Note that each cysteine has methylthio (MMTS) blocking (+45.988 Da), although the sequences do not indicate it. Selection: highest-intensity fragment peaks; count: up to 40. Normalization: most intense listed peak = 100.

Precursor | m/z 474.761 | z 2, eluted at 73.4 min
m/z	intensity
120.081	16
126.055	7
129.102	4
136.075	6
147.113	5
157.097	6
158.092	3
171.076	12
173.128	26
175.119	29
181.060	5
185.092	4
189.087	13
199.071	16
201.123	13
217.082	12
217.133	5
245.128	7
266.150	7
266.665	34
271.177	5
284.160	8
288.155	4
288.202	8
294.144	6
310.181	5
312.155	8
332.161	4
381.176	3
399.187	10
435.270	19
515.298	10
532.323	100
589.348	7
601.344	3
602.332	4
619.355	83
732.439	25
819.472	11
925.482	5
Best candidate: ESISPFLR
Conf.: confident, 99%
Other possibilities: -
Formula: C43H69N11O13 | Calculated monoisotopic mass: 947.5076 Da | Share of listed intensity explained: 87% | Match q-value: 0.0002 | Precursor neutral mass: 947.507 Da | Residues the ladder does not order: none
Peak identities: y4 at 532.323 | y5 at 619.355 | y4^2 at 266.665 | y1 at 175.119 | SI-CO internal at 173.128 | y6 at 732.439 | y3 at 435.270 | imm. F at 120.081 | b2-H2O at 199.071 | a2 at 189.087 | SI internal at 201.123 | b2 at 217.082 | y7 at 819.472 | b4-H2O at 399.187 | y4-NH3 at 515.298 | b3-H2O at 312.155 | y2 at 288.202 | PF internal at 245.128 | SP-CO internal at 157.097 | y2-NH3 at 271.177 | PF-CO internal at 217.133 | y5^2 at 310.181 | SPF internal at 332.161 | SP internal at 185.092 | SIS internal at 288.155 | y5-NH3 at 602.332 | y1-NH3 at 158.092 | y5-H2O at 601.344

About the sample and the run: Sample species: Marchantia polymorpha. Protein digestion was performed with trypsin. MS2 spectra: HCD, acquired on Orbitrap Exploris 480.